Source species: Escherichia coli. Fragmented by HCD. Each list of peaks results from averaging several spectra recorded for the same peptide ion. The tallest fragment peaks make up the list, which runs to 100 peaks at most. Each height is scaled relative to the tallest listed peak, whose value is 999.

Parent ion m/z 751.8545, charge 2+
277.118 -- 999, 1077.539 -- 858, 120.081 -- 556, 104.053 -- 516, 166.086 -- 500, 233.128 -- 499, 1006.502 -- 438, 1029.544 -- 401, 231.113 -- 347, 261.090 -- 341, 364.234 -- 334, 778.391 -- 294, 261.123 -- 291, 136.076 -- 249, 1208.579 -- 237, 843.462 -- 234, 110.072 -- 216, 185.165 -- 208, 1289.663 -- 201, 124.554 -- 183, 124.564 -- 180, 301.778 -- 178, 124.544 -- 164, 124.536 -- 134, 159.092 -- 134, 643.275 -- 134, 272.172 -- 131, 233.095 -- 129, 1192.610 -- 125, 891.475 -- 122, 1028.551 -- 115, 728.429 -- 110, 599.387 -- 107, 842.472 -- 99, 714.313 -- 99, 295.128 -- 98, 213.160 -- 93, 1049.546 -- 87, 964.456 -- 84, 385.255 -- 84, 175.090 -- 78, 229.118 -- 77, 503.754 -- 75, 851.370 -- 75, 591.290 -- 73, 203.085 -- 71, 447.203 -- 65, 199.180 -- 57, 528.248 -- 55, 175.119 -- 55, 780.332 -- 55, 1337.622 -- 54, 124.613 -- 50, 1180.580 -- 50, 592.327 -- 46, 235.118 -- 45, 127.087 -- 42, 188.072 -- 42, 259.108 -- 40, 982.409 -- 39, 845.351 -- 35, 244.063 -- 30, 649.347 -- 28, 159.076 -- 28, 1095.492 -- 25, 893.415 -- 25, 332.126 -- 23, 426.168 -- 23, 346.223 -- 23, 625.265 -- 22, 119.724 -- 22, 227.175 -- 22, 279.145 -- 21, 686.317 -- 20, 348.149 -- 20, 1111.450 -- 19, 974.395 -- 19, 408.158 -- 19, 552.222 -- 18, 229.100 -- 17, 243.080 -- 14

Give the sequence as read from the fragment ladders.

Precursor m/z 751.8545 at 2+ works out to 1501.694 Da neutral mass.

y-ion ladder, read starting at the C-terminus, from H2O plus a proton (19.018):
y1 166.086: +147.068 = F
y2 295.128: +129.042 = E
y3 426.168: +131.040 = M
Subtract the last y ion from the whole peptide (MH+): 1076.53 = a stretch that the mass alone does not identify

With a proton (1.007) as the starting point, the b ladder from the N-terminus reads:
b2 227.175: +226.168 = a gap consistent with L/I + L/I
b3 364.234: +137.059 = H
b5 592.327: +228.093 = possibly D + L/I, or E + V, or M + P, or N + N
b6 649.347: +57.020 = G
b7 778.391: +129.044 = E
b8 891.475: +113.084 = L/I
b9 1006.502: +115.027 = D
b10 1077.539: +71.037 = A
b11 1208.579: +131.040 = M
b12 1337.622: +129.043 = E
What is left from the last b ion to MH+ less water: 147.07 = F

Partial sequence: {226.168}H{228.093}GELDAMEF. L is written for L/I.

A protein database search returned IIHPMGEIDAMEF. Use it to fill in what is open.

226.168: II, 226.168 by calculation
228.093: PM, 228.093 by calculation
Total: 1501.695 Da calculated, 1501.694 Da from the precursor.

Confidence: confident, 99%
Ions assigned:
| m/z | ion |
|---|---|
| 166.086 | y1 |
| 295.128 | y2 |
| 426.168 | y3 |
| 227.175 | b2 |
| 364.234 | b3 |
| 592.327 | b5 |
| 649.347 | b6 |
| 778.391 | b7 |
| 891.475 | b8 |
| 1006.502 | b9 |
| 503.754 | b9++ |
| 1077.539 | b10 |
| 1208.579 | b11 |
| 1337.622 | b12 |
| 277.118 | y2-H2O |
| 408.158 | y3-H2O |
| 346.223 | b3-H2O |
| 199.180 | a2 |
| 1049.546 | a10 |
| 1180.580 | a11 |
| 175.090 | AM-CO internal |
| 203.085 | AM internal |
| 229.100 | PM internal |
| 229.118 | ID internal |
| 233.095 | ME-CO internal |
| 235.118 | HP internal |
| 243.080 | ME-H2O internal |
| 261.090 | ME internal |
| 332.126 | AME internal |
| 528.248 | PMGEI internal |
| 643.275 | PMGEID internal |
| 104.053 | immonium M |
| 110.072 | immonium H |
| 120.081 | immonium F |